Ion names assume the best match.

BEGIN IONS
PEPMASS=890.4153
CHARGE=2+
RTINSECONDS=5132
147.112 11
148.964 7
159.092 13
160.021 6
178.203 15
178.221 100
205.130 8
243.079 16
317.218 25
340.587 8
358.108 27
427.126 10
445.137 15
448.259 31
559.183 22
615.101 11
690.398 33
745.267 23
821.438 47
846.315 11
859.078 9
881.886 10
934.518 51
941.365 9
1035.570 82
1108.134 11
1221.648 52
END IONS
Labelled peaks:
y1	147.11
y3	317.22
y4	448.26
y5	690.40
y6	821.44
y7	934.52
y8	1035.57
y9	1221.65
b2	243.08
b3	358.11
b4	445.14
b5	559.18
b6	745.27
b7	846.32
b4-H2O	427.13
imm. W	159.09
Sequences that fit:
1. [-17.0265]-QMDSNWTLMK[+114.0429]MGLK | 99%
Formula: C76H122N20O23S3; Explained intensity: 71%; Cleavages seen: 11 of 13; Protein: Xaa-Pro aminopeptidase 1 (XPNPEP1, Q9NQW7); Taxon: Homo sapiens; Measured neutral mass: 1778.816 Da; Order not fixed by the main ion series: Q1-M2, G12-L13

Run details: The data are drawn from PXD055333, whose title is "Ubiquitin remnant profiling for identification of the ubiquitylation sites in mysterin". The specimen is from Homo sapiens. Sample conditions: strain: HEK293T; material: cells; genotype: mysterin RING finger mutant (H4014N) overexpression; extract: K-ε-GG ubiquitin remnant peptide enrichment. Enzyme used for proteolysis: trypsin. The fragmentation method was HCD, and the measurements were made on Orbitrap Fusion Lumos.